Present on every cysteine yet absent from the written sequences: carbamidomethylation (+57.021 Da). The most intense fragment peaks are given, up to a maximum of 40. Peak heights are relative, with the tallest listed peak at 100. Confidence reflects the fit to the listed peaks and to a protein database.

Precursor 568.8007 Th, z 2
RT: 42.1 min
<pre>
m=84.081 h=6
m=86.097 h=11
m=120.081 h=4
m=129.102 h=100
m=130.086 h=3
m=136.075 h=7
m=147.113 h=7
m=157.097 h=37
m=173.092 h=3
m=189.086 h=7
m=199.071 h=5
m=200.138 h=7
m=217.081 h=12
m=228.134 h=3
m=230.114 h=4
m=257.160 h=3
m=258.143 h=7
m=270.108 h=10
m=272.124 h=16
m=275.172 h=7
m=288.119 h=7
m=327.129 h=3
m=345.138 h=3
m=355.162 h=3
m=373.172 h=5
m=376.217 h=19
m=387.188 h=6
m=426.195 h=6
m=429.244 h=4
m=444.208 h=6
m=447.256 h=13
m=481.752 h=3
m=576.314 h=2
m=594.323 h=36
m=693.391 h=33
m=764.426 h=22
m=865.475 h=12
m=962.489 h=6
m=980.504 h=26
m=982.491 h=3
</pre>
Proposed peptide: GVDTAVFATQK (very strong, 99%)
Elemental formula: C50H81N13O17
Monoisotopic mass: 1135.5873 Da
Share of listed intensity explained: 92%
Organism: Nasonia vitripennis
Precursor neutral mass: 1135.587 Da
Order not shown by the fragments: G1-V2
Labelled peaks:
y1	147.113
y2	275.172
y3	376.217
y4	447.256
y5	594.323
y6	693.391
y7	764.426
y8	865.475
y9	980.504
b2	157.097
b3	272.124
b4	373.172
b5	444.208
y1-NH3	130.086
y2-H2O	257.160
y2-NH3	258.143
y4-H2O	429.244
y5-H2O	576.314
y9-H2O	962.489
y9-H2O++	481.752
b4-H2O	355.162
b5-H2O	426.195
a2	129.102
internal-TA	173.092
internal-DT-CO	189.086
internal-DT-H2O	199.071
internal-DT	217.081
internal-TQ	230.114
internal-DTA-H2O	270.108
internal-DTA	288.119
internal-VDTA	387.188
immonium K-NH3	84.081
immonium F	120.081

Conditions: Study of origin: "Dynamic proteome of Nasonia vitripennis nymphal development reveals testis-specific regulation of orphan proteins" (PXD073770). Species sampled: Nasonia vitripennis. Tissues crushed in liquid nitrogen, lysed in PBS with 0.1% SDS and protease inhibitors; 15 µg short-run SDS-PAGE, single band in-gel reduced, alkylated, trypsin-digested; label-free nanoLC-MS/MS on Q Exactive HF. The peptides come from proteins digested with trypsin. The experiment used Q Exactive HF as its mass spectrometer.